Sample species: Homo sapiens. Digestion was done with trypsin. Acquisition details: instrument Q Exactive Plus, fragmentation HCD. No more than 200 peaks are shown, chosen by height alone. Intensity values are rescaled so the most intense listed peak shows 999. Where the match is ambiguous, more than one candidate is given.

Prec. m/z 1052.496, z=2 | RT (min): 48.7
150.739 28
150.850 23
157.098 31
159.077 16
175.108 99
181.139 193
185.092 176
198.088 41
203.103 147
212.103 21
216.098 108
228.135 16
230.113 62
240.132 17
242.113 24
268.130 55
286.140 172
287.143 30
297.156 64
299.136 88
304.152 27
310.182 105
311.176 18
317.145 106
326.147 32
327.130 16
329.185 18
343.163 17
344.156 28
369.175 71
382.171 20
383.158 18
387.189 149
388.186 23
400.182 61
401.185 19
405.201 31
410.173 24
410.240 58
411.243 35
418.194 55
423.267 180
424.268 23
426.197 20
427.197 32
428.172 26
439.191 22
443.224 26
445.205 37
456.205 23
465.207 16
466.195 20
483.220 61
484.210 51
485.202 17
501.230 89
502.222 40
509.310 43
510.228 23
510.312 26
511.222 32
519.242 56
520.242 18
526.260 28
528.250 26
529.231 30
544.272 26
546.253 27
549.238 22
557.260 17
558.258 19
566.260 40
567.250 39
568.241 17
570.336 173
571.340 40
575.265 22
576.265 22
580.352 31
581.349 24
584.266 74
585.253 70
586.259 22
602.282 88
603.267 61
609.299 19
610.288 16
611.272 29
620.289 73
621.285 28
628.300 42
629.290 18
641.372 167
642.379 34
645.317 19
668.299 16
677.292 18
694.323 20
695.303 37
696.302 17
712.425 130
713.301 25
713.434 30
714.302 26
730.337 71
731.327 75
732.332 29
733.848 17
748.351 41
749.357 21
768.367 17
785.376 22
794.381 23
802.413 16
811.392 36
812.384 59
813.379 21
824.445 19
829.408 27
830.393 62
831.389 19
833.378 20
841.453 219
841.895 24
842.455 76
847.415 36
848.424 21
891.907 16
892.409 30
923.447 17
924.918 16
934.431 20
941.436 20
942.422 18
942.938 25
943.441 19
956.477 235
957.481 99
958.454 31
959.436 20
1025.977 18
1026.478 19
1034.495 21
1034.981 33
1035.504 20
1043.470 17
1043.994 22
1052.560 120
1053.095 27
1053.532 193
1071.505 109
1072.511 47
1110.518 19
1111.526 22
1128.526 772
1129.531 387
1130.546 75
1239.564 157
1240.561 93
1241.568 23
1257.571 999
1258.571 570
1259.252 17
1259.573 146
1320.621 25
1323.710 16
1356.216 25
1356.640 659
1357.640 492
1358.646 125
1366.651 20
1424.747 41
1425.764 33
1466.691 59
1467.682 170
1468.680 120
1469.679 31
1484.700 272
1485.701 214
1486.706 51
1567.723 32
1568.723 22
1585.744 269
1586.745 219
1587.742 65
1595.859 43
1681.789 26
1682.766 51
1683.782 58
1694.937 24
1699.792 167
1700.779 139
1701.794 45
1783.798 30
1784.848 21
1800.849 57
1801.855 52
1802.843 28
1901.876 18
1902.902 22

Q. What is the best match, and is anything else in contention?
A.
1. TTTTNTQVEGDDEAAFLER[Label:13C(6)] (99%)

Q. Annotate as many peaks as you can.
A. a_2 (175.108); y_1 (181.139); b_2-H2O (185.092); int. TN-H2O (198.088); b_2 (203.103); int. TQ-H2O (212.103); int. TN (216.098); int. QV (228.135); int. TQ (230.113); b_3-H2O (286.140); b_3-H2O isotope (287.143); int. TTN-H2O (299.136); b_3 (304.152); y_2 (310.182); int. TTN (317.145); int. NTQ-H2O (326.147); int. TQV (329.185); int. NTQ (344.156); b_4-H2O (387.189); b_4 (405.201); int. TTTN (418.194); y_3 (423.267); y_3 isotope (424.268); int. NTQV (443.224); int. TNTQ (445.205); b_5-H2O (501.230); b_5 (519.242); b_5 isotope (520.242); y_4 (570.336); y_4 isotope (571.340); b_6-H2O (602.282); b_6-NH3 (603.267); b_6 (620.289); y_11++ (629.290); y_5 (641.372); y_5 isotope (642.379); b_7-H2O (730.337); b_7-NH3 (731.327); b_7-NH3 isotope (732.332); y_13-H2O++ (733.848); b_7 (748.351); b_7 isotope (749.357); b_8-H2O (829.408); b_8-NH3 (830.393); b_8-NH3 isotope (831.389); y_7 (841.453); y_7 isotope (842.455); b_8 (847.415); b_8 isotope (848.424); y_16-NH3++ (892.409); y_17-NH3++ (942.938); y_17-NH3++ isotope (943.441); y_8 (956.477); y_8 isotope (957.481); b_9-H2O (958.454); b_9-NH3 (959.436); y_9 (1071.505); y_9 isotope (1072.511); y_10-H2O (1110.518); y_10-H2O isotope (1111.526); y_10 (1128.526); y_10 isotope (1129.531); y_11-H2O (1239.564); y_11-H2O isotope (1240.561); y_11-H2O 2nd isotope (1241.568); y_11 (1257.571); y_11 isotope (1258.571); y_11 2nd isotope (1259.573); y_12 (1356.640); y_12 isotope (1357.640); y_12 2nd isotope (1358.646); y_13-H2O (1466.691); y_13-NH3 (1467.682); y_13-NH3 isotope (1468.680); y_13-NH3 2nd isotope (1469.679); y_13 (1484.700); y_13 isotope (1485.701); y_13 2nd isotope (1486.706); y_14-H2O (1567.723); y_14-H2O isotope (1568.723); y_14 (1585.744); y_14 isotope (1586.745); y_14 2nd isotope (1587.742); y_15-H2O (1681.789); y_15-NH3 (1682.766); y_15-NH3 isotope (1683.782); y_15 (1699.792); y_16-NH3 (1783.798); y_16 (1800.849); y_16 isotope (1801.855); y_17 (1901.876)